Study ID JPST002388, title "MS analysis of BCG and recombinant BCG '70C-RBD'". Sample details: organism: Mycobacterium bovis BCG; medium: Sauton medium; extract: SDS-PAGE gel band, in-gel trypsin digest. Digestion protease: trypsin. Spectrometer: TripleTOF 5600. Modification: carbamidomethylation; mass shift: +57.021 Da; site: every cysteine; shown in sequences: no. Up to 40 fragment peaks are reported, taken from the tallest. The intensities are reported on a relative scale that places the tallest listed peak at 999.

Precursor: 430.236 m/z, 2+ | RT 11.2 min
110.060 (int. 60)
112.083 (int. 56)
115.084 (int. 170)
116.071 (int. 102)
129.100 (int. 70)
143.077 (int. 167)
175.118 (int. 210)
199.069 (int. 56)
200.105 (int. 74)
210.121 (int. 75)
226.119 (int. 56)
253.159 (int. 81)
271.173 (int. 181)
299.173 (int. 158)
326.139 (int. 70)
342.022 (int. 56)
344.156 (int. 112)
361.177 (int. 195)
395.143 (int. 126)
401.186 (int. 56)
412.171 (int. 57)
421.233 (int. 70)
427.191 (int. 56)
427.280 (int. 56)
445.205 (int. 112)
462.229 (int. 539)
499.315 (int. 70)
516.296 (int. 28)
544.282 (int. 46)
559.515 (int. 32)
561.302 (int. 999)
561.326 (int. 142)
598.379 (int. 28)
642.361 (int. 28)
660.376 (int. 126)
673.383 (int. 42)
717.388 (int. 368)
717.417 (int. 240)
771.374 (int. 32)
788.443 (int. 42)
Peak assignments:
175.12	y_1
361.18	y_3
462.23	y_4
561.30	y_5
660.38	y_6
717.39	y_7
200.11	b_3
299.17	b_4
344.16	y_3-NH3
445.21	y_4-NH3
544.28	y_5-NH3
642.36	y_6-H2O
421.23	p-H2O^2
Peptide call: AAGVVTGER (near certain)
Mods: none | Theoretical neutral mass: 858.4559 Da | Matched intensity: 58% | Bond coverage: 6 of 8 | Neutral mass: 858.457 Da